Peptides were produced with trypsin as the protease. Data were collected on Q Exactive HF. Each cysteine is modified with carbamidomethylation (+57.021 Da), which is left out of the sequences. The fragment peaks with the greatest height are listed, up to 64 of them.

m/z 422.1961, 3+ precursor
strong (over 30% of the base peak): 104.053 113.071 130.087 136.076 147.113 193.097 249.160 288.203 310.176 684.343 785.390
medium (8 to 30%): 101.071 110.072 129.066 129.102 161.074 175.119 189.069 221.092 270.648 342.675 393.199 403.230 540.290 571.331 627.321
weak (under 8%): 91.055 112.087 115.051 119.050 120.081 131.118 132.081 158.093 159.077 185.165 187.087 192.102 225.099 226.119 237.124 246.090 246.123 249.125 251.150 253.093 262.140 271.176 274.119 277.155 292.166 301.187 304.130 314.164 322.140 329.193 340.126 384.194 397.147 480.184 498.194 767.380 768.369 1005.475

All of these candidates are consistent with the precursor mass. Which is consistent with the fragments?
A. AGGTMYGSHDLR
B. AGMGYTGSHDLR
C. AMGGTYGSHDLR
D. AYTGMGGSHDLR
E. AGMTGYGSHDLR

B, which is AGMGYTGSHDLR.

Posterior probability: 0.99
Peak identities: 101.071 a2; 104.053 imm M; 110.072 imm H; 112.087 imm R-NH3; 129.066 b2; 136.076 imm Y; 158.093 y1-NH3; 159.077 int TG; 161.074 int GM-CO; 175.119 y1; 189.069 int GM; 193.097 int GY-CO; 221.092 int GY; 225.099 int SH; 246.090 int GMG; 253.093 int HD; 270.648 y4^2; 271.176 y2-NH3; 288.203 y2; 304.130 int GYT-H2O; 314.164 y5^2; 322.140 int GYT; 340.126 int SHD; 342.675 y6^2; 384.194 y7-H2O^2; 393.199 y7^2; 397.147 int GSHD; 403.230 y3; 540.290 y4; 627.321 y5; 684.343 y6; 767.380 y7-H2O; 768.369 y7-NH3; 785.390 y7; 1005.475 y9